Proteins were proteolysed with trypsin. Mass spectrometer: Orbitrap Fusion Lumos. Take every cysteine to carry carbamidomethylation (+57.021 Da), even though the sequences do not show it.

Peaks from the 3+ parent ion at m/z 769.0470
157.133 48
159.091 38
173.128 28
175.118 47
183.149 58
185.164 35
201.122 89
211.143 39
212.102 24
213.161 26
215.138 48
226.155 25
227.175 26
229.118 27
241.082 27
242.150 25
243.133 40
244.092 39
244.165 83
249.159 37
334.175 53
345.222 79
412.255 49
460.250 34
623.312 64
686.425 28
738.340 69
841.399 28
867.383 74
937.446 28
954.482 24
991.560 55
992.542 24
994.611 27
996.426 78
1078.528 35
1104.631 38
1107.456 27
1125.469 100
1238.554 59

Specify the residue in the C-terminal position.
The residue is arginine (R).

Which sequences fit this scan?
- AINEALNDLLIEEEDYN(deam)GLR, very strong

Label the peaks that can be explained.
a2 157.133, y1 175.118, int. DL-CO 201.122, int. IE-CO 215.138, int. LL 227.175, int. DL 229.118, int. IE 243.133, int. NE 244.092, y3 345.222, y4 460.250, y5 623.312, y6 738.340, b8 841.399, y7 867.383, b9 954.482, y8 996.426, y9-H2O 1107.456, y9 1125.469, y10 1238.554

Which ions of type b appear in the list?
b8 and b9.